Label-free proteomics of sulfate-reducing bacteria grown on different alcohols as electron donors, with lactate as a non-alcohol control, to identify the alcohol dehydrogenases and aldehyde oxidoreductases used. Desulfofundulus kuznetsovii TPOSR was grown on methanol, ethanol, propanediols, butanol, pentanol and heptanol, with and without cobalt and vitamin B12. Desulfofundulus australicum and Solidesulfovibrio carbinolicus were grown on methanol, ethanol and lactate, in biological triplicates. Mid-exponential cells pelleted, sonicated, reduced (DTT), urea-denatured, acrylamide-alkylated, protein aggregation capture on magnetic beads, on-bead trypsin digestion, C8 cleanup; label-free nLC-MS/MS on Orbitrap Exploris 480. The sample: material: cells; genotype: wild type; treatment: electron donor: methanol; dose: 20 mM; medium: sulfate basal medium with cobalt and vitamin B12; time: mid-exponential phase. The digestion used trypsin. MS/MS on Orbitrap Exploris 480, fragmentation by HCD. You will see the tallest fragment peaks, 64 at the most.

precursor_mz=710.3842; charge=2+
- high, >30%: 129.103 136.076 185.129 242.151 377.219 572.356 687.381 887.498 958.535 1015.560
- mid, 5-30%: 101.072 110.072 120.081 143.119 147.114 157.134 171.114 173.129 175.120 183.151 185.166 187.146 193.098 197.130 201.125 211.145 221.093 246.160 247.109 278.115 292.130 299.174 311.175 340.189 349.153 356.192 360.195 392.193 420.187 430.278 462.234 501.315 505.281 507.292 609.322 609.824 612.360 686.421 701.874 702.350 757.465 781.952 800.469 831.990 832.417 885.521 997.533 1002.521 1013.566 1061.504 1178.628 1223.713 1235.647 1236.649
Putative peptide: LAGYGASLDAAALAR
Match probability: 99%
Mods: none
Elemental formula: C62H102N18O20
Theoretical neutral mass: 1418.7518 Da
Mass error: +1.5 ppm
Backbone bonds with an ion: 12 of 14
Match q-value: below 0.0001
Protein: Pilus assembly protein PilM (C3Y92_17070, A0A4P6HS51)
Precursor neutral mass: 1418.754 Da
Residues the ladder does not order: L1-A2, A12-L13
Peak labels:
y1 +R: 175.120
y2 +A: 246.160
y4 +AL: 430.278
y5 +A: 501.315
y6 +A: 572.356
y7 +D: 687.381
y8 +L: 800.469
y9 +S: 887.498
y10 +A: 958.535
y11 +G: 1015.560
y12 +Y: 1178.628
y13 +G: 1235.647
b2 +LA: 185.129
b3 +G: 242.151
b5 +YG: 462.234
y11-H2O: 997.533
y13-H2O++: 609.322
a2: 157.134
parent-NH3++: 701.874
internal SL-CO: 173.129
internal GY-CO: 193.098
internal SL: 201.125
internal GY: 221.093
internal GYG: 278.115
internal AGY: 292.130
internal AGYG: 349.153
immonium Y: 136.076
y13-H2O++ M+1: 609.824
y13 M+1: 1236.649